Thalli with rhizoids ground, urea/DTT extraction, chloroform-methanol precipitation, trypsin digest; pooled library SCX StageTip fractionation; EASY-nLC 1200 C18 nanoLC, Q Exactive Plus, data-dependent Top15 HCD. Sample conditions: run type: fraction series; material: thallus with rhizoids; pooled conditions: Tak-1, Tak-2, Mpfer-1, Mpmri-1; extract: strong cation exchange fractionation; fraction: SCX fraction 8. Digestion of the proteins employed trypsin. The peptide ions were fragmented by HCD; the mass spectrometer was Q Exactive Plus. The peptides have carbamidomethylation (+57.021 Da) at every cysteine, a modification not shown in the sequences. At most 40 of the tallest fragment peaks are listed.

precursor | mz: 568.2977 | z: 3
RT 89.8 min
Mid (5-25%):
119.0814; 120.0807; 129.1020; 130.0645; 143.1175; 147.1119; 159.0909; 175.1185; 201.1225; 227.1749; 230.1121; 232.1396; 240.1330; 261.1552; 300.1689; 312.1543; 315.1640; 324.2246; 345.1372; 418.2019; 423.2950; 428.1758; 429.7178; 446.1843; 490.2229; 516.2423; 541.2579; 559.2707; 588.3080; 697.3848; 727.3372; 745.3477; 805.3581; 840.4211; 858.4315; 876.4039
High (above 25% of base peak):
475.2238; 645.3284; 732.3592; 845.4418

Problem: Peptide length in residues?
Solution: A total of 16 residues.

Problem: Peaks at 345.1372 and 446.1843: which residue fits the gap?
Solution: A residue mass of 101.0477, that of threonine (T), matches the observed gap of 101.0471.

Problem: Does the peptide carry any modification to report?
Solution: Nope.

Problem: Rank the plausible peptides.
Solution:
1. TQDTIWILSGIGGEGR: 99%

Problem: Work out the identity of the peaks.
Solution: 159.0909 is imm W; 175.1185 is y_1; 201.1225 is int(LS); 227.1749 is int(IL); 230.1121 is b_2; 232.1396 is y_2; 300.1689 is int(IW); 315.1640 is int(SGIG); 345.1372 is b_3; 418.2019 is y_4; 428.1758 is b_4-H2O; 446.1843 is b_4; 475.2238 is y_5; 516.2423 is int(DTIW); 541.2579 is b_5-H2O; 559.2707 is b_5; 588.3080 is y_6; 645.3284 is y_7; 727.3372 is b_6-H2O; 732.3592 is y_8; 745.3477 is b_6; 840.4211 is b_7-H2O; 845.4418 is y_9; 858.4315 is b_7

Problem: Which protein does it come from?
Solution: Aminopeptidase (AXG93_1193s1200, A0A176WNE6), residues 819 to 834.

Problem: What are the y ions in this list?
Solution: y1, y2, y4, y5, y6, y7, y8 and y9.

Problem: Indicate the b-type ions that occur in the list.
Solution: b2, b3, b4, b5, b6 and b7.

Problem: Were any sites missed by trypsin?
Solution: It has none.